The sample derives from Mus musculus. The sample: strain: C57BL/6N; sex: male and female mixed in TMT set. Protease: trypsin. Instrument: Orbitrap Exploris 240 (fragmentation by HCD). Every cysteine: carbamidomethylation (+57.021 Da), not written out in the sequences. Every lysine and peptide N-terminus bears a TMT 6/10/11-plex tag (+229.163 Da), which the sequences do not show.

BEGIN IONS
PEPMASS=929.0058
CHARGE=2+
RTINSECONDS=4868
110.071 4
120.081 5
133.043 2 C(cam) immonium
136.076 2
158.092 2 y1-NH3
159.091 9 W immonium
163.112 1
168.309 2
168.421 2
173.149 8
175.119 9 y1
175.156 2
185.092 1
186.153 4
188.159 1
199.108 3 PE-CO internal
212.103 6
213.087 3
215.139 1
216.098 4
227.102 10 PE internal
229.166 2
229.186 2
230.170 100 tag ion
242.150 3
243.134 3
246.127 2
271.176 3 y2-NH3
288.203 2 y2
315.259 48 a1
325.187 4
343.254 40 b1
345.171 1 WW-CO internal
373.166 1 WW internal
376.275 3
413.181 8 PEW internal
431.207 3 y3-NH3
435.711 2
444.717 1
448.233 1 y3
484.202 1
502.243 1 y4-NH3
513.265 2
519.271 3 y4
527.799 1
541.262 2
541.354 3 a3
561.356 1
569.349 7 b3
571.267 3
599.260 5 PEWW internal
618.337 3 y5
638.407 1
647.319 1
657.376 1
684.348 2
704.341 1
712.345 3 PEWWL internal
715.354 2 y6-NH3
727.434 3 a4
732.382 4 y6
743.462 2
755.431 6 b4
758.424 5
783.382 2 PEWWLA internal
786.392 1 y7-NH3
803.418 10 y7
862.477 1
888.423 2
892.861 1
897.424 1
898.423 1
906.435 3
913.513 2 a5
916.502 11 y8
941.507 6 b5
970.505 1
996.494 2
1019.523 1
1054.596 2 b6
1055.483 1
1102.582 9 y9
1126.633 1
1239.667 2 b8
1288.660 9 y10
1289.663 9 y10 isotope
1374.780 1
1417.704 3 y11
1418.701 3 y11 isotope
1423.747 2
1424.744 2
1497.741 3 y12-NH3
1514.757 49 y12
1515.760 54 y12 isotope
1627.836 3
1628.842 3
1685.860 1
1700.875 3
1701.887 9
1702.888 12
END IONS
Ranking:
* IPEWWLANVACLR (confidence 0.99)
Mods: only the fixed ones
Chemical formula: C84[13C]4H134N21[15N]O20S
Precursor error: +0.0 ppm
Explained intensity: 76%
Cleavages seen: 12 of 12
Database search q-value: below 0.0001
Residues the ladder does not order: none